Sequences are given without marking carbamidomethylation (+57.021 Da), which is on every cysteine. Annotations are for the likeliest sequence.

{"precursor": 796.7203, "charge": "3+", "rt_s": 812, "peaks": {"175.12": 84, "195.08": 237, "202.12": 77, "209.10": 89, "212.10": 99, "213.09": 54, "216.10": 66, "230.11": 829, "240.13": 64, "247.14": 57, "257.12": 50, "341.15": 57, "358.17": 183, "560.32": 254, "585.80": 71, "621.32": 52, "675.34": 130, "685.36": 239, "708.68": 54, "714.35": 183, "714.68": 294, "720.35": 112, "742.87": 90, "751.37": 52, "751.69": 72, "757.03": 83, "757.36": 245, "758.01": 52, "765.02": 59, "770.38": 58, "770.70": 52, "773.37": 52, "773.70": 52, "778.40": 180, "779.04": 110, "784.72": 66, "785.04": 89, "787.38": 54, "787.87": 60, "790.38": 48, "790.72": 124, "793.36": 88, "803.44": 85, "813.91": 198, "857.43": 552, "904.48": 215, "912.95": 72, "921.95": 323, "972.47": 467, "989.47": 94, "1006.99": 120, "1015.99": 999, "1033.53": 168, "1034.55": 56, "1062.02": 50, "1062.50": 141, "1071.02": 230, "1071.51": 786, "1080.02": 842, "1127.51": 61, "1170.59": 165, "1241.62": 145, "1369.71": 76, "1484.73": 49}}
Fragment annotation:
y19^2 1015.99
y20^2 1080.02
b2 230.11
y20-NH3^2 1071.51
y16^2 857.43
y18^2 972.47
y17^2 921.95
y5 560.32
y12^2 685.36
y20-H2O^2 1071.02
y8 904.48
y15^2 813.91
b3 358.17
y14^2 778.40
y9 1033.53
y10 1170.59
y11 1241.62
y6 675.34
parent-H2O^3 790.72
y19-H2O^2 1006.99
y20^3 720.35
b2-H2O 212.10
y13^2 742.87
int AH 209.10
b15^2 793.36
y7 803.44
y1 175.12
a2 202.12
y12 1369.71
y17-H2O^2 912.95
y10^2 585.80
int QS 216.10
b3-NH3 341.15
b2-NH3 213.09
int QQ 257.12
Possible sequences: {"TQQSTESAADKAHETKDSVAQR": "99%"}
Chemical formula: C95H158N32O40
Mass error: +3.2 ppm
Explained intensity: 76%
Backbone bonds with an ion: 17 of 21
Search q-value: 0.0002
Precursor neutral mass: 2387.139 Da
Stretches of unproven order: T1-Q2, S18-Q21

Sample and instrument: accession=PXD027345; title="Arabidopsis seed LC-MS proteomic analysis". The origin of the sample is Arabidopsis thaliana. Experimental condition: strain: Columbia-0; material: germinating seeds; genotype: wild type; extract: total protein, chloroform/methanol precipitation, tryptic digest. The protease here was trypsin. Instrument: Q Exactive HF, HCD.